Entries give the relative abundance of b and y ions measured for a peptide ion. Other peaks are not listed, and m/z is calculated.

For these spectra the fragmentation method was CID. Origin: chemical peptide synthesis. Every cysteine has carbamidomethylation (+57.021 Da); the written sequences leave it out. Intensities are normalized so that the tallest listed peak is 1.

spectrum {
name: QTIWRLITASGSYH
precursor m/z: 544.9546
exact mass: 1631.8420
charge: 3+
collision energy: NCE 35
m/z          intensité    attribution
156.08       0.04         y(1)
230.11       0.03         b(2)
275.62       0.03         y(5)^2
311.14       0.03         y(6)^2
319.14       0.03         y(2)
343.20       0.02         b(3)
361.66       0.11         y(7)^2
399.73       0.03         b(6)^2
406.17       0.03         y(3)
418.20       0.02         y(8)^2
456.28       0.18         b(7)^2
463.19       0.25         y(4)
474.74       0.03         y(9)^2
506.80       0.08         b(8)^2
529.28       0.02         b(4)
550.23       0.21         y(5)
552.79       0.05         y(10)^2
585.84       0.05         b(10)^2
614.35       0.02         b(11)^2
621.26       0.22         y(6)
645.83       0.30         y(11)^2
657.86       0.01         b(12)^2
702.38       0.52         y(12)^2
722.31       1.00         y(7)
739.39       0.08         b(13)^2
752.90       0.04         y(13)^2
798.46       0.02         b(6)
835.39       0.03         y(8)
911.55       0.02         b(7)
}

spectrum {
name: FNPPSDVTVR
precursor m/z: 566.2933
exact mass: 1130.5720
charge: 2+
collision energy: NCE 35
m/z          intensité    attribution
262.12       0.05         b(2)
435.74       1.00         y(8)^2
492.76       0.01         y(9)^2
773.42       0.03         y(7)
870.47       0.14         y(8)
}

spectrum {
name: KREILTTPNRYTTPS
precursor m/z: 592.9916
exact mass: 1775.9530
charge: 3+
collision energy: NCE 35
m/z          intensité    attribution
203.10       0.40         y(2)
304.15       0.07         y(3)
421.76       0.17         b(7)^2
468.23       0.37         y(8)^2
518.76       0.03         y(9)^2
686.89       0.03         b(11)^2
737.41       0.10         b(12)^2
741.46       0.03         b(6)
787.94       1.00         b(13)^2
824.94       0.07         y(14)^2
842.51       0.13         b(7)
935.46       0.23         y(8)
}

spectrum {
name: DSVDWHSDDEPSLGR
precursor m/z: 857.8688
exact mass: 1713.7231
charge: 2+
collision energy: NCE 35
m/z          intensité    attribution
302.13       0.02         b(3)
345.22       0.02         y(3)
417.16       0.08         b(4)
432.26       0.02         y(4)
444.71       0.02         y(8)^2
471.68       0.01         b(8)^2
529.31       0.64         y(5)
556.75       0.23         y(10)^2
603.24       0.07         b(5)
642.24       0.02         b(11)^2
649.79       0.50         y(11)^2
658.35       0.64         y(6)
707.31       0.30         y(12)^2
740.30       0.30         b(6)
742.30       0.10         b(13)^2
756.84       0.10         y(13)^2
770.81       0.01         b(14)^2
773.38       0.26         y(7)
800.36       0.62         y(14)^2
827.33       0.15         b(7)
888.41       0.25         y(8)
942.36       0.17         b(8)
975.44       1.00         y(9)
1057.39      0.48         b(9)
1112.50      0.75         y(10)
1186.43      0.40         b(10)
1298.58      0.11         y(11)
1370.51      0.01         b(12)
1413.60      0.06         y(12)
1483.60      0.04         b(13)
1540.62      0.02         b(14)
}

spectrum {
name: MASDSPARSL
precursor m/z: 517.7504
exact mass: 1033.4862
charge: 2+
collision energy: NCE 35
m/z          intensité    attribution
203.08       0.35         b(2)
219.13       0.11         y(2)
272.17       0.04         y(5)^2
290.12       0.13         b(3)
375.24       0.09         y(3)
405.14       0.26         b(4)
408.69       0.07         b(8)^2
416.71       0.15         y(8)^2
446.27       0.07         y(4)
452.20       0.33         b(9)^2
492.18       0.35         b(5)
543.32       0.83         y(5)
630.36       0.44         y(6)
660.27       0.04         b(7)
745.38       0.24         y(7)
816.37       0.15         b(8)
832.42       1.00         y(8)
903.45       0.19         y(9)
}

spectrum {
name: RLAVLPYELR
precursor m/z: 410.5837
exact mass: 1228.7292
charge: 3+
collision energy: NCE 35
m/z          intensité    attribution
175.12       0.02         y(1)
270.19       0.02         b(2)
277.19       0.15         b(5)^2
288.20       0.03         y(2)
325.72       0.07         b(6)^2
339.18       1.00         y(5)^2
341.23       0.01         b(3)
395.73       0.10         y(6)^2
417.25       0.03         y(3)
440.30       0.38         b(4)
471.77       0.02         b(8)^2
480.78       0.02         y(8)^2
528.32       0.01         b(9)^2
553.38       0.58         b(5)
580.31       0.07         y(4)
677.36       0.39         y(5)
}

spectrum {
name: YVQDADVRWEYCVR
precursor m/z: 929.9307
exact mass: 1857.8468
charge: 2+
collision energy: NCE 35
m/z          intensité    attribution
434.22       0.01         y(3)
506.22       0.02         b(4)
534.76       0.01         y(7)^2
584.29       1.00         y(8)^2
597.28       0.19         y(4)
641.80       0.02         y(9)^2
677.32       0.35         y(10)^2
692.29       0.02         b(6)
726.32       0.06         y(5)
734.84       0.04         y(11)^2
798.86       0.02         y(12)^2
848.40       0.01         y(13)^2
912.40       0.23         y(6)
947.46       0.04         b(8)
1133.54      0.01         b(9)
1167.57      0.08         y(8)
1262.58      0.13         b(10)
1425.64      0.02         b(11)
1585.67      0.01         b(12)
1684.74      0.03         b(13)
}

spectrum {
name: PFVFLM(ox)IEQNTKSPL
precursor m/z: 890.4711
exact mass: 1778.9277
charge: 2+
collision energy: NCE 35
m/z          intensité    attribution
316.19       0.19         y(3)
344.20       0.10         b(3)
444.28       0.09         y(4)
491.27       0.09         b(4)
545.33       0.08         y(5)
604.35       0.12         b(5)
645.34       0.02         y(11)^2
659.37       0.10         y(6)
718.88       0.05         y(12)^2
732.88       0.08         b(12)^2
751.38       0.19         b(6)
768.41       0.31         y(13)^2
776.40       0.95         b(13)^2
787.43       0.11         y(7)
824.92       0.42         b(14)^2
841.94       0.05         y(14)^2
864.47       0.21         b(7)
916.47       0.12         y(8)
993.51       0.21         b(8)
1029.56      0.09         y(9)
1121.57      0.17         b(9)
1176.59      0.12         y(10)
1235.61      0.13         b(10)
1289.68      0.08         y(11)
1336.66      0.27         b(11)
1436.75      0.14         y(12)
1464.76      0.46         b(12)
1535.81      0.09         y(13)
1551.79      1.00         b(13)
}

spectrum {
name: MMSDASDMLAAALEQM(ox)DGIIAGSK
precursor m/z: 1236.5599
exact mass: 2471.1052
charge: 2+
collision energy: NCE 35
m/z          intensité    attribution
362.20       0.07         y(4)
465.15       0.02         b(4)
475.29       0.17         y(5)
536.18       0.03         b(5)
588.37       0.03         y(6)
623.22       0.01         b(6)
645.39       0.21         y(7)
674.84       0.02         y(13)^2
738.24       0.08         b(7)
745.88       0.04         y(15)^2
760.42       0.09         y(8)
802.42       0.03         y(16)^2
867.94       0.02         y(17)^2
869.28       0.08         b(8)
907.46       0.24         y(9)
925.46       0.03         y(18)^2
968.97       0.01         y(19)^2
982.37       0.17         b(9)
1004.49      0.02         y(20)^2
1035.51      0.52         y(10)
1053.40      0.21         b(10)
1062.00      0.02         y(21)^2
1105.52      0.03         y(22)^2
1124.44      0.31         b(11)
1164.56      0.78         y(11)
1171.04      0.02         y(23)^2
1195.48      0.42         b(12)
1277.64      0.83         y(12)
1308.56      0.19         b(13)
1348.68      1.00         y(13)
1419.71      0.82         y(14)
1437.61      0.15         b(14)
1490.75      0.67         y(15)
1565.66      0.06         b(15)
1603.84      0.19         y(16)
1712.70      0.05         b(16)
1734.88      0.10         y(17)
1827.73      0.06         b(17)
1849.90      0.05         y(18)
1884.75      0.02         b(18)
1936.94      0.04         y(19)
1997.83      0.12         b(19)
}

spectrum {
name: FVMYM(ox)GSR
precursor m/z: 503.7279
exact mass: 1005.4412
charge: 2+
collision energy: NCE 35
m/z          intensité    attribution
175.12       0.02         y(1)
247.14       0.30         b(2)
319.17       0.05         y(3)
378.18       0.06         b(3)
380.66       0.20         y(6)^2
430.19       0.01         y(7)^2
466.21       0.07         y(4)
541.25       0.02         b(4)
629.27       0.26         y(5)
688.28       0.03         b(5)
760.31       1.00         y(6)
832.34       0.01         b(7)
859.38       0.02         y(7)
}

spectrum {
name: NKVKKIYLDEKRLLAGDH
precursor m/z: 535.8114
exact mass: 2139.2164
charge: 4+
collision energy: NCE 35
m/z          intensité    attribution
156.08       0.04         y(1)
237.83       0.01         b(6)^3
243.15       0.06         b(2)
271.10       0.01         y(2)
299.71       0.08         b(5)^2
328.13       0.03         y(3)
329.88       0.02         b(8)^3
342.21       0.11         b(3)
346.86       0.06         y(9)^3
356.25       0.09         b(6)^2
385.20       0.03         y(10)^3
391.22       0.03         y(7)^2
399.16       0.05         y(4)
422.90       0.07         y(11)^3
437.78       0.11         b(7)^2
455.27       0.61         y(8)^2
470.31       0.06         b(4)
477.25       0.14         y(12)^3
494.32       0.11         b(8)^2
505.97       0.07         b(12)^3
512.25       0.10         y(5)
514.95       0.15         y(13)^3
519.79       0.33         y(9)^2
543.67       0.04         b(13)^3
551.83       0.13         b(9)^2
557.65       0.09         y(14)^3
577.30       0.27         y(10)^2
581.36       0.05         b(14)^3
598.40       0.07         b(5)
600.34       0.26         y(15)^3
605.04       0.05         b(15)^3
616.36       0.28         b(10)^2
625.33       0.10         y(6)
633.84       1.00         y(11)^2
662.39       0.52         b(17)^3
676.07       0.05         y(17)^3
680.40       0.05         b(11)^2
711.49       0.04         b(6)
715.38       0.39         y(12)^2
758.45       0.07         b(12)^2
771.92       0.25         y(13)^2
835.96       0.17         y(14)^2
874.55       0.01         b(7)
}

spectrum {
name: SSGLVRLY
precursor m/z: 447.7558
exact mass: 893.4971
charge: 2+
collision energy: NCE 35
m/z          intensité    attribution
175.07       0.18         b(2)
182.08       0.24         y(1)
232.09       0.11         b(3)
295.17       0.12         y(2)
300.68       0.04         b(6)^2
345.18       0.41         b(4)
357.22       0.11         b(7)^2
360.72       0.08         y(6)^2
404.24       0.06         y(7)^2
451.27       0.18         y(3)
550.33       1.00         y(4)
600.35       0.15         b(6)
663.42       0.08         y(5)
713.43       0.36         b(7)
720.44       0.66         y(6)
807.47       0.01         y(7)
}

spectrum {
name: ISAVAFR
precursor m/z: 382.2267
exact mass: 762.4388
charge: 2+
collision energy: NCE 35
m/z          intensité    attribution
175.12       0.02         y(1)
201.12       0.41         b(2)
272.16       0.07         b(3)
282.17       0.04         y(5)^2
322.19       0.10         y(2)
325.68       0.01         y(6)^2
371.23       0.16         b(4)
393.22       0.36         y(3)
442.27       0.04         b(5)
492.29       0.24         y(4)
563.33       1.00         y(5)
650.36       0.28         y(6)
}